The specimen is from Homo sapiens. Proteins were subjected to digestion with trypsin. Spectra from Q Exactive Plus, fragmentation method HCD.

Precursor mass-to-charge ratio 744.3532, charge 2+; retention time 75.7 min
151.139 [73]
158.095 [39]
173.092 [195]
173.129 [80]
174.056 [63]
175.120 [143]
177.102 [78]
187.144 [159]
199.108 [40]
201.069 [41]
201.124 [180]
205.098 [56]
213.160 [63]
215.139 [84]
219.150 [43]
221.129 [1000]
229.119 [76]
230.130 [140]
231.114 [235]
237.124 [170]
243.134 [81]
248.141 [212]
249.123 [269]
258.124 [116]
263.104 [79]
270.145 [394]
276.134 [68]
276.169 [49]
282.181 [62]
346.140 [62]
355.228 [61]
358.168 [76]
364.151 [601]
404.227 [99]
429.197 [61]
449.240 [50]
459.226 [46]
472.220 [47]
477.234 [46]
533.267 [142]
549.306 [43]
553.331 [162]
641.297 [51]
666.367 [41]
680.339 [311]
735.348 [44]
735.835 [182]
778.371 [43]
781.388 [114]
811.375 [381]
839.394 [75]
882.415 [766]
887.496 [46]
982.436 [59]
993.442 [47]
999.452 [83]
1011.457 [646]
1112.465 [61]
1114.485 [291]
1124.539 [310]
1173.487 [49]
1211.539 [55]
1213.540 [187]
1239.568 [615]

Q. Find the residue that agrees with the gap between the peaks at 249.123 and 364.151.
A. The difference is 115.028, which corresponds to aspartate (D), residue mass 115.027.

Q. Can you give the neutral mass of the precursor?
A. 1486.692 Da [(m/z − 1.00728) × 2].

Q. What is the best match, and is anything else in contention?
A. TFDLEAMFEQTR
Estimated confidence: probable, 90%
Other contenders: none found

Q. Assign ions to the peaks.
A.
221.129	a2
882.415	y7
1011.457	y8
1239.568	y10
364.151	b3
811.375	y6
680.339	y5
1124.539	y9
249.123	b2
231.114	b2-H2O
735.835	p-NH3^2
201.124	int. DL-CO
175.120	y1
533.267	y4
404.227	y3
215.139	int. LE-CO
243.134	int. LE
263.104	int. FD
229.119	int. DL
346.140	b3-H2O
429.197	int. DLEA
449.240	a4
276.169	y2
993.442	y8-H2O
477.234	b4
459.226	b4-H2O
735.348	p-H2O^2
158.095	y1-NH3

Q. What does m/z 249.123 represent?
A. The ion b2 gives the peak at m/z 249.123; it corresponds to the first 2 residues (TF), charge 1+.